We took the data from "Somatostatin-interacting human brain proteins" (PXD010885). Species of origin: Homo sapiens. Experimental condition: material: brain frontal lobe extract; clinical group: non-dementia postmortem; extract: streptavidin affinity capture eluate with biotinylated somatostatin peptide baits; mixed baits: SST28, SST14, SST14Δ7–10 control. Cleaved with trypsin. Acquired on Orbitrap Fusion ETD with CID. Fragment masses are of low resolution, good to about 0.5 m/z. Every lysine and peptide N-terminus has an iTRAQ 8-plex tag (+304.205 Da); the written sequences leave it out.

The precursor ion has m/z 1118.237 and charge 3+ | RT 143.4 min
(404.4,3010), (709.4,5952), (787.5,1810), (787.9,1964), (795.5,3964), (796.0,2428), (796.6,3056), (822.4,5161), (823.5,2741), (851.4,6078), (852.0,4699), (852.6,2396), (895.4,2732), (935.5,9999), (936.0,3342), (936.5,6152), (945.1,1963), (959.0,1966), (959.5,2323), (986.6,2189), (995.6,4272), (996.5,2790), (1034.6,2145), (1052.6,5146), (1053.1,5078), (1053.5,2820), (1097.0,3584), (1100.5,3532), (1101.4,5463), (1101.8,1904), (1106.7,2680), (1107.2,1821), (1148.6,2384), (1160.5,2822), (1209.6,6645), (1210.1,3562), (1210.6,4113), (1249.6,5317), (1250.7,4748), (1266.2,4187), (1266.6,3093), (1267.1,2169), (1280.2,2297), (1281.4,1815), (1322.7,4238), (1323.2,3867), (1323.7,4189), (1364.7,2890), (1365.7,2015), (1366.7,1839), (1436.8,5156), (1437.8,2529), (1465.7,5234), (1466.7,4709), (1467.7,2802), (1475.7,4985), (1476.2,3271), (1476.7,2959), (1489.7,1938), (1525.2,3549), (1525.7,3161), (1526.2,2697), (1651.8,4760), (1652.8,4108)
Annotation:
| m/z | ion |
|---|---|
| 709.4 | y(6) |
| 822.4 | y(7) |
| 935.5 | y(8) |
| 1034.6 | y(9) |
| 1148.6 | y(10) |
| 1249.6 | y(11) |
| 1364.7 | y(12) |
| 1465.7 | y(13) |
| 1651.8 | y(15) |
| 959.0 | y(17)(2+) |
| 404.4 | b(1) |
| 795.5 | b(4) |
| 995.6 | b(6) |
| 1436.8 | b(10) |
| 787.5 | b(11)(2+) |
| 851.4 | b(12)(2+) |
| 895.4 | b(13)(2+) |
| 1052.6 | b(16)(2+) |
| 1160.5 | b(18)(2+) |
| 1209.6 | b(19)(2+) |
| 1266.2 | b(20)(2+) |
| 1322.7 | b(21)(2+) |
| 1489.7 | b(24)(2+) |
| 823.5 | y(7)+i |
| 996.5 | b(6)+i |
| 1250.7 | y(11)+i |
| 1365.7 | y(12)+i |
| 1437.8 | b(10)+i |
| 1466.7 | y(13)+i |
| 1652.8 | y(15)+i |
Best match: VLYDAEISQIHQSVTDTNVILSMDNSR
Assignment confidence: 0.99
PTMs: only the fixed ones
Molecular formula: C136[13C]7H234N39[15N]O50S
Calculated monoisotopic mass: 3351.6923 Da
Share of listed intensity explained: 53%
Protein: Keratin, type II cytoskeletal 2 epidermal (KRT2, P35908)
Residues the ladder does not order: L2-D4, A5-E6, I7-I10, S22-D24, N25-R27